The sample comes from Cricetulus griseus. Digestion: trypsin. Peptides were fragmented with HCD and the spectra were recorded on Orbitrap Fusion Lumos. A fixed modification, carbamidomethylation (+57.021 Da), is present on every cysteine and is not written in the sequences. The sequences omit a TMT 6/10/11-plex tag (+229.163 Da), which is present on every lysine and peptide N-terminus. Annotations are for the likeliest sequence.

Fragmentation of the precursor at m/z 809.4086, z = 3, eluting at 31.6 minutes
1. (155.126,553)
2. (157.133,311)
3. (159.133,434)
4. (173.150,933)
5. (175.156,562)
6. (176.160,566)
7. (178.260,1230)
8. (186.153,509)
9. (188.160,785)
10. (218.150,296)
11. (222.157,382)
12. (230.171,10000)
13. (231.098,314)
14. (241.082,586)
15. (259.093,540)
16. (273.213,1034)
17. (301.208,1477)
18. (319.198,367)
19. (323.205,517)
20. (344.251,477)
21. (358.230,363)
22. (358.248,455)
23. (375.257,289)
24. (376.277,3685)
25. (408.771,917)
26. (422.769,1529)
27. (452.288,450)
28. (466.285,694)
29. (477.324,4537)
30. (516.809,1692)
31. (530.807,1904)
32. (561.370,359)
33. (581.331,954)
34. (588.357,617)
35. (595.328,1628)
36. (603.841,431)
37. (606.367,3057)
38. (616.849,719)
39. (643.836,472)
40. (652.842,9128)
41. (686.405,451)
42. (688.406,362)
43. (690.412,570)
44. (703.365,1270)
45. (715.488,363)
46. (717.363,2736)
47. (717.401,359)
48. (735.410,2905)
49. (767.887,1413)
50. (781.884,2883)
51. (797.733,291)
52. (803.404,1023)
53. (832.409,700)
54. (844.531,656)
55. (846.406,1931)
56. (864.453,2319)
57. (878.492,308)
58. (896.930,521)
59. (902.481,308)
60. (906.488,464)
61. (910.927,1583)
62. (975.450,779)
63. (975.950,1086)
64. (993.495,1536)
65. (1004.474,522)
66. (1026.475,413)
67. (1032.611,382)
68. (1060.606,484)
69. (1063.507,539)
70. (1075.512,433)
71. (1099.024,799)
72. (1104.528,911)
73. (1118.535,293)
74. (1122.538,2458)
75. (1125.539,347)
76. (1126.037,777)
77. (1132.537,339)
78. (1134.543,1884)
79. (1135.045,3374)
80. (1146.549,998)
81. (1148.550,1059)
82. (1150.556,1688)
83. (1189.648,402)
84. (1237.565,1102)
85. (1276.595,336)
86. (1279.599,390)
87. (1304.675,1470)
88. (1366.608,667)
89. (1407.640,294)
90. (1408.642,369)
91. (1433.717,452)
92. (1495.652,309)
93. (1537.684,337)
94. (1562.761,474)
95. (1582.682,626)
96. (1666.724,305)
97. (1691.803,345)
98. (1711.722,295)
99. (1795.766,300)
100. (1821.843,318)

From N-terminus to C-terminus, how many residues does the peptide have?
Its length is 15 residues.

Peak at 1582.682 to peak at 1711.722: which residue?
Gap 129.040: glutamate (E), residue mass 129.043.

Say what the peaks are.
376.277 (y1) | 477.324 (y2) | 606.367 (y3) | 735.410 (y4) | 864.453 (y5) | 993.495 (y6) | 1122.538 (y7) | 1237.565 (y8) | 1366.608 (y9) | 1495.652 (y10) | 1582.682 (y11) | 1711.722 (y12) | 1063.507 (y14^2) | 301.208 (b1) | 358.230 (b2) | 715.488 (b3) | 358.248 (b3^2) | 844.531 (b4) | 422.769 (b4^2) | 466.285 (b5^2) | 1060.606 (b6) | 530.807 (b6^2) | 1189.648 (b7) | 595.328 (b7^2) | 1304.675 (b8) | 652.842 (b8^2) | 1433.717 (b9) | 717.363 (b9^2) | 1562.761 (b10) | 781.884 (b10^2) | 1691.803 (b11) | 846.406 (b11^2) | 910.927 (b12^2) | 975.450 (b13^2) | 588.357 (y3-H2O) | 717.401 (y4-H2O) | 1104.528 (y7-H2O) | 1026.475 (y13-NH3^2) | 643.836 (b8-H2O^2) | 273.213 (a1) | 1032.611 (a6) | 803.404 (precursor-H2O^3) | 231.098 (int(ET)) | 241.082 (int(EE-H2O)) | 259.093 (int(EE)) | 230.171 (tag ion) | 975.950 (b13^2 iso1)

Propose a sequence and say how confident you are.
AGKESEEDEEEEETK (prob. 99%)

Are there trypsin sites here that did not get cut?
The count is 1, after K3.

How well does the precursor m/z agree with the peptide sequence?
The mass error is +3.6 ppm, as the calculated m/z is 809.4057.

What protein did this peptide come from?
Nucleolar and coiled-body phosphoprotein 1-like isoform 1 (H671_3g10210, A0A061I786), residues 582 to 596 (other genes whose proteins hold it: 2).